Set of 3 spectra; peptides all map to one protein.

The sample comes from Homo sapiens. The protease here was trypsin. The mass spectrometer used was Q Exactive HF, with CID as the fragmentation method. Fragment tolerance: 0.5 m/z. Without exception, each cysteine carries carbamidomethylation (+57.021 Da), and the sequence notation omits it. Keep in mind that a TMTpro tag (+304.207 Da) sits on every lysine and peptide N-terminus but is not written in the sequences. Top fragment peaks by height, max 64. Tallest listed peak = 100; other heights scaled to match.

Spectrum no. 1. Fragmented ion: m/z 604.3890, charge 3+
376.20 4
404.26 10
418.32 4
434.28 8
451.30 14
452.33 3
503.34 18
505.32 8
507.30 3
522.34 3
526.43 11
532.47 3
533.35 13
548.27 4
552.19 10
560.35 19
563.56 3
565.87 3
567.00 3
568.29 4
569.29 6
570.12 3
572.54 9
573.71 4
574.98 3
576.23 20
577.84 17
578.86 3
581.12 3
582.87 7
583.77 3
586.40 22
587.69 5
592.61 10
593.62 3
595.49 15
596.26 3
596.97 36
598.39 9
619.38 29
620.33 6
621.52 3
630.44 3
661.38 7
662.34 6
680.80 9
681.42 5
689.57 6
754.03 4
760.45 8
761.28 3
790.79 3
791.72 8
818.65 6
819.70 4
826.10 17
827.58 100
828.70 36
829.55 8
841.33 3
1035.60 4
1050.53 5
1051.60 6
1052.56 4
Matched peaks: 451.30 y1; 522.34 y2; 619.38 y3; 1051.60 y4; 526.43 y4++; 576.23 y5++; 689.57 y7++; 548.27 b2; 661.38 b3; 760.45 b4; 596.97 b5++; 505.32 y2-NH3; 598.39 precursor-H2O+++; 452.33 y1 isotope; 620.33 y3 isotope; 761.28 b4 isotope; 1052.56 y4 isotope
Best candidate: ENIVKPAK
How sure: 99%
Runners-up: none in contention

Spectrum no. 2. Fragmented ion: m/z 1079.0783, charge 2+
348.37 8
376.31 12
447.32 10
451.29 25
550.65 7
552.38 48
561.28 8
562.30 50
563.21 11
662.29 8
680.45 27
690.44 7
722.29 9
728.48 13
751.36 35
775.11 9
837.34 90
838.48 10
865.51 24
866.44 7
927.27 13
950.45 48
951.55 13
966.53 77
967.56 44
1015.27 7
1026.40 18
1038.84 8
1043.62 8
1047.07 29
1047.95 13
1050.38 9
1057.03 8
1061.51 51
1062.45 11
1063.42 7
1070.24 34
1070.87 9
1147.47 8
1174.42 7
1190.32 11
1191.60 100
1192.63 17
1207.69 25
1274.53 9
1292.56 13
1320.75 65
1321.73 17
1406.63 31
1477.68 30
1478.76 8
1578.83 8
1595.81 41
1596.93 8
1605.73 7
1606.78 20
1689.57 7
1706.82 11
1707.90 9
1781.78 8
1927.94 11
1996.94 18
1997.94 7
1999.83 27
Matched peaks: 451.29 y1; 552.38 y2; 680.45 y3; 751.36 y4; 865.51 y5; 966.53 y6; 1207.69 y8; 1320.75 y9; 1595.81 y11; 1781.78 y13; 376.31 b1; 447.32 b2; 562.30 b3; 722.29 b4; 837.34 b5; 950.45 b6; 1191.60 b8; 1292.56 b9; 1406.63 b10; 1477.68 b11; 1605.73 b12; 1706.82 b13; 1578.83 y11-NH3; 1061.51 b7-NH3; 1174.42 b8-NH3; 1274.53 b9-H2O; 348.37 a1; 1070.24 precursor-H2O++; 1070.87 precursor-NH3++; 563.21 b3 isotope; 838.48 b5 isotope; 866.44 y5 isotope; 951.55 b6 isotope; 967.56 y6 isotope; 1062.45 b7-NH3 isotope; 1192.63 b8 isotope; 1321.73 y9 isotope; 1478.76 b11 isotope; 1596.93 y11 isotope; 1707.90 b13 isotope
Best candidate: AADCDLQITNAQTK
How sure: 99%
Runners-up: none in contention

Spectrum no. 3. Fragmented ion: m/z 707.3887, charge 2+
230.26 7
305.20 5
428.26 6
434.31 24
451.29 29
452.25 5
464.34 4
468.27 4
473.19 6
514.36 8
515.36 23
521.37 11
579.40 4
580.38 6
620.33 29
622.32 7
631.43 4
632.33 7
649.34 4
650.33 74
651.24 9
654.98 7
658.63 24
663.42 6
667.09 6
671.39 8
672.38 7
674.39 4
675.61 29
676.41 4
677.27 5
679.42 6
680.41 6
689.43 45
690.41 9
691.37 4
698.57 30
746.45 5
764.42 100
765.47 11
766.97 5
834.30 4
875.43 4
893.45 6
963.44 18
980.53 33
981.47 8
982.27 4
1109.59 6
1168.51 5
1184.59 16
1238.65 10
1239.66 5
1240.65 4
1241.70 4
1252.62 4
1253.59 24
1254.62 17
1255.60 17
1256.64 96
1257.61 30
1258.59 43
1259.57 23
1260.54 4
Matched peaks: 451.29 y1; 580.38 y2; 764.42 y4; 893.45 y5; 980.53 y6; 521.37 b2; 650.33 b3; 834.30 b5; 963.44 b6; 649.34 y3-H2O; 746.45 y4-H2O; 875.43 y5-H2O; 632.33 b3-H2O; 622.32 a3; 434.31 b1 or y1-NH3; 698.57 precursor-H2O++; 452.25 y1 isotope; 651.24 b3 isotope; 765.47 y4 isotope; 981.47 y6 isotope
Best candidate: ESEPSEK
How sure: 99%
Runners-up: none in contention

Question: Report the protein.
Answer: E3 ubiquitin-protein ligase RBBP6 (RBBP6, Q7Z6E9).